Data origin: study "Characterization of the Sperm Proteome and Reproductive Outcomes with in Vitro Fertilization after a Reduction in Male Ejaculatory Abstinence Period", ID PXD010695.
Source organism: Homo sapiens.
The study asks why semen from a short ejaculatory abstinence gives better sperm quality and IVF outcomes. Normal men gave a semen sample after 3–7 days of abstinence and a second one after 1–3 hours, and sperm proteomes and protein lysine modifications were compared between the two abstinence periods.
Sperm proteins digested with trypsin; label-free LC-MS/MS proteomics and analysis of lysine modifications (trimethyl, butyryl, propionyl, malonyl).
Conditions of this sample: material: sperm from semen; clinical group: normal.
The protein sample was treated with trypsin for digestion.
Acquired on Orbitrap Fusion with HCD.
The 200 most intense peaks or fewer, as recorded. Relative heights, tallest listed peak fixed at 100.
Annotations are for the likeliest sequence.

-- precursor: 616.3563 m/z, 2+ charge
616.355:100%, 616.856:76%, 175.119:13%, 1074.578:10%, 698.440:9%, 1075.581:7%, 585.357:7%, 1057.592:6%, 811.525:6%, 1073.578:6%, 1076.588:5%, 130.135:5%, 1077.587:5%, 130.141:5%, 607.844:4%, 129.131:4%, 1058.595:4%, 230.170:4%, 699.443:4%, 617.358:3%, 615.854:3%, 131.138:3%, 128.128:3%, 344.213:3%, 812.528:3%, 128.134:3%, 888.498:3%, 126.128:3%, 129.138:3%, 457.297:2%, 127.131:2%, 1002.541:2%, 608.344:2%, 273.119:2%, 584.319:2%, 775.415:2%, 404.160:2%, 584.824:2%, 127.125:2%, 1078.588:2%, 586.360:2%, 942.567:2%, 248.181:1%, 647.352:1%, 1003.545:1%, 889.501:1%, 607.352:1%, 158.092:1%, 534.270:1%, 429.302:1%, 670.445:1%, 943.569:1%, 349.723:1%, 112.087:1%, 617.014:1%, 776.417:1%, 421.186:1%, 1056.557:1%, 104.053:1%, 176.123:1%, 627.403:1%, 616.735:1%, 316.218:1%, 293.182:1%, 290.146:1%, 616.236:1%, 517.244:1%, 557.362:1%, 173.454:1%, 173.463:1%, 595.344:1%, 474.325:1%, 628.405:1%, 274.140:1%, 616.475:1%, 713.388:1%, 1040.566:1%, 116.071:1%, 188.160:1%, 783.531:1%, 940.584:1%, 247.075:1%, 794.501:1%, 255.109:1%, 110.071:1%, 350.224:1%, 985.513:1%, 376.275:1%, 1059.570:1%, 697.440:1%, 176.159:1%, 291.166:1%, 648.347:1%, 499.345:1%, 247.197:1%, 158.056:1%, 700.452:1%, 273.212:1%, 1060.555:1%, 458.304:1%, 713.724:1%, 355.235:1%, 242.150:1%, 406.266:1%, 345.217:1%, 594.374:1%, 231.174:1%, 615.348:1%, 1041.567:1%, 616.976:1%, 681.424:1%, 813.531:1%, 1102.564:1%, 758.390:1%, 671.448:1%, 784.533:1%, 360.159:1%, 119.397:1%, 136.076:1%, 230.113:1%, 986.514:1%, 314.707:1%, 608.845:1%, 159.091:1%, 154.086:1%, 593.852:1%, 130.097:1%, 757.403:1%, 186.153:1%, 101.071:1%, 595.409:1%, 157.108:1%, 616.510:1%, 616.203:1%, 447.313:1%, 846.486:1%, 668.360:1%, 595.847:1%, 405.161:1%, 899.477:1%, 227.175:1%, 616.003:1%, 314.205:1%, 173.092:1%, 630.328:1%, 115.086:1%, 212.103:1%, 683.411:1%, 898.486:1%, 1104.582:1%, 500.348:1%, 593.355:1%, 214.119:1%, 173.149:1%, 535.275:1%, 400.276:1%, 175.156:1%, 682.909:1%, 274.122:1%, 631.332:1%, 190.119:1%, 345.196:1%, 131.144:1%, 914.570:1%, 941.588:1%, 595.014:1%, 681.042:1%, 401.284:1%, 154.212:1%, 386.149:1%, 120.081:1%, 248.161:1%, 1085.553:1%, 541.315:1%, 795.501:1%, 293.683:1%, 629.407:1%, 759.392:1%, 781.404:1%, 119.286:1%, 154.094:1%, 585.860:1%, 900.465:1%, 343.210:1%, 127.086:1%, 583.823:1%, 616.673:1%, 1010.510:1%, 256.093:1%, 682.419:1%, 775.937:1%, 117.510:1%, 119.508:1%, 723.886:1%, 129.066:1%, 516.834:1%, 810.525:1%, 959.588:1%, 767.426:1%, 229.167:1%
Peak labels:
y1+	175.12
y2+	290.15
y3+	421.19
y4+	534.27
y5+	647.35
y6+	775.42
y7+	888.50
b1+	344.21
b2+	457.30
b3+	585.36
b4+	698.44
b5+	811.53
b6+	942.57
b7+	1057.59
y1-H2O+	157.11
y1-NH3+	158.09
y2-NH3+	273.12
y3-NH3+	404.16
y4-NH3+	517.24
y5-NH3+	630.33
y6-H2O+	757.40
y6-NH3+	758.39
b5-NH3+	794.50
b7-NH3+	1040.57
a1+	316.22
a2+	429.30
a3+	557.36
a4+	670.45
a5+	783.53
a6+	914.57
precursor-H2O++	607.35
precursor-NH3++	607.84
precursor++	616.36
int(LL)	227.18
int(LQ)	242.15
int(MD)	247.08
int(LQL)	355.24
int(LMD)	360.16
imm(Q)	101.07
imm(M)	104.05
imm(R-NH3)	112.09
whole tag	230.17
reporter ion	126.13
reporter ion	127.13
reporter ion	127.13
reporter ion	128.13
reporter ion	128.13
reporter ion	129.13
reporter ion	129.14
reporter ion	130.14
reporter ion	130.14
reporter ion	131.14
reporter ion	131.14
y1+ iso1	176.12
whole tag iso1	231.17
y2-NH3+ iso1	274.12
b1+ iso1	345.22
y3-NH3+ iso1	405.16
b2+ iso1	458.30
y4+ iso1	535.28
b3+ iso1	586.36
precursor-NH3++ iso1	608.34
precursor-NH3++ iso2	608.85
y5-NH3+ iso1	631.33
a4+ iso1	671.45
b4+ iso1	699.44
b4+ iso2	700.45
y6-NH3+ iso1	759.39
y6+ iso1	776.42
a5+ iso1	784.53
b5-NH3+ iso1	795.50
b5+ iso1	812.53
b5+ iso2	813.53
y7+ iso1	889.50
b6+ iso1	943.57
b7-NH3+ iso1	1041.57
b7+ iso1	1058.60
Possible peptides:
1. (+229.16)-NLQLLMDR - almost certain
Molecular formula: C50[13C]4H95N14[15N]O15S | Theoretical neutral mass: 1230.6957 Da | Error: +1.9 ppm | Backbone bonds with an ion: 7 of 7 | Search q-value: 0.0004 | Protein match: Eukaryotic translation initiation factor 3 subunit H (EIF3H, O15372) | Residues: 242-249 | Organism: Homo sapiens | Order not fixed by the main ion series: none